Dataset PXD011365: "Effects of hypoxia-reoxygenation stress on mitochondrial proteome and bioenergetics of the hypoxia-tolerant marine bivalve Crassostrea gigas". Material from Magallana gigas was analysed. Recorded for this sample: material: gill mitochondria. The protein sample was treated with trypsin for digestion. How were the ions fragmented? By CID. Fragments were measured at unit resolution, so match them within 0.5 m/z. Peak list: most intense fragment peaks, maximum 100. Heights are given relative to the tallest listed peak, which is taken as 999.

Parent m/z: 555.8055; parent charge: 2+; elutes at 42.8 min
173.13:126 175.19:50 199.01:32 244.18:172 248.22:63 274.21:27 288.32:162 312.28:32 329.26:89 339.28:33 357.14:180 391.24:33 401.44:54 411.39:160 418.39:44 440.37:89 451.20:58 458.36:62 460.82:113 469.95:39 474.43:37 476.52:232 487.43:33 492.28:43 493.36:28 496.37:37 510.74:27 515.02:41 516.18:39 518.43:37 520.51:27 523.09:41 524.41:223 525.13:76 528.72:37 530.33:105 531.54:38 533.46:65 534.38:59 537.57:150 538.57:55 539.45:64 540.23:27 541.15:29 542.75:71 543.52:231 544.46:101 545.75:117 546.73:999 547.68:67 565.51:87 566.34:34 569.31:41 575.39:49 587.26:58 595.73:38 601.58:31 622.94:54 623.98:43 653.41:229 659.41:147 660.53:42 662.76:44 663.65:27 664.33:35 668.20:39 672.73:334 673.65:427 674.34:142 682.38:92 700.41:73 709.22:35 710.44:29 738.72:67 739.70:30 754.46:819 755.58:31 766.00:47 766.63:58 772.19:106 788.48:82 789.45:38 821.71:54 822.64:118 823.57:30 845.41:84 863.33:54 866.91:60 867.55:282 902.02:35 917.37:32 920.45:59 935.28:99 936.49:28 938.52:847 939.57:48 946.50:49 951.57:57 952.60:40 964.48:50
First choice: TAALTELYTK [0.99]
Mods: none | Formula: C50H83N11O17 | Theoretical neutral mass: 1109.5968 Da | Precursor error: -0.4 ppm | Bond coverage: 8 of 9 | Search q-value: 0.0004 | Source protein: UspA domain-containing protein (A0A8W8LZR2) | Species: Magallana gigas | Stretches of unproven order: T1-A2
Marked peaks: 173.13 (b2), 244.18 (b3), 248.22 (y2), 329.26 (a4), 339.28 (b4-H2O), 357.14 (b4), 411.39 (y3), 440.37 (b5-H2O), 458.36 (b5), 460.82 (y8-H2O^2+), 524.41 (y4), 546.73 (parent-H2O^2+), 569.31 (b6-H2O), 587.26 (b6), 653.41 (y5), 682.38 (b7-H2O), 700.41 (b7), 754.46 (y6), 755.58 (y6 iso1), 845.41 (b8-H2O), 867.55 (y7), 938.52 (y8), 939.57 (y8 iso1), 946.50 (b9-H2O), 964.48 (b9)